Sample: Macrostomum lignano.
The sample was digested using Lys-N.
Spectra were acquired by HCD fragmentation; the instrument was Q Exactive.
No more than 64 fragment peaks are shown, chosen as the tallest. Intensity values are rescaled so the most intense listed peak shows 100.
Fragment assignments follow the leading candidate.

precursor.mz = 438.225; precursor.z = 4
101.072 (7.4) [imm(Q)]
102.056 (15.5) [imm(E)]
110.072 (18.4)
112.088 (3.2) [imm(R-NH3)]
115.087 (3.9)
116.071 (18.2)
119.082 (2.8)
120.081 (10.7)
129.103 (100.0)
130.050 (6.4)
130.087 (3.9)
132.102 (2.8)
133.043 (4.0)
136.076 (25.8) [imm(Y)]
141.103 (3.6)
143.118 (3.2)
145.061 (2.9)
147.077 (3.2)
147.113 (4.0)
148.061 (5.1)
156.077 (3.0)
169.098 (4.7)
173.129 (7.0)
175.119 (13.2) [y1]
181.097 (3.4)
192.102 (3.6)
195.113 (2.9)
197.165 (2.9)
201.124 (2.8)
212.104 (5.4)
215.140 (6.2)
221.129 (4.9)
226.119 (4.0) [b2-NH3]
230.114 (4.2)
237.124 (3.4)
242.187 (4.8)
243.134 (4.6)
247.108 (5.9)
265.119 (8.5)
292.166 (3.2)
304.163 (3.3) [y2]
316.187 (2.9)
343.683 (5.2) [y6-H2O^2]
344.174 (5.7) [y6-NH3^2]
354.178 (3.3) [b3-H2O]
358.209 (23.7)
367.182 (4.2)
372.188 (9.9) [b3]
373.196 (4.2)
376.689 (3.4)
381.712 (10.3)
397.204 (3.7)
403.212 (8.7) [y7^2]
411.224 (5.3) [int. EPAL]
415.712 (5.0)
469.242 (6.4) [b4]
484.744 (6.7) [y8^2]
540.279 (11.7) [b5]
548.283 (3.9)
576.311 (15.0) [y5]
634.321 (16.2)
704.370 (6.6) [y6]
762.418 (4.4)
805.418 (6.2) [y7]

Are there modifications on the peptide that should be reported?
Nope.

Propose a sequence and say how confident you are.
1. KNEPALEYTQGSKER, 99%

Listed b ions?
b3, b4 and b5.

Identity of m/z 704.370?
Peak at m/z 704.370, assigned y6: the last 6 residues (QGSKER), charge 1+.

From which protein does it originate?
Delta-1-pyrroline-5-carboxylate dehydrogenase, mitochondrial (A0A1I8ITK9), residues 41 to 55 (shared; other genes: 2).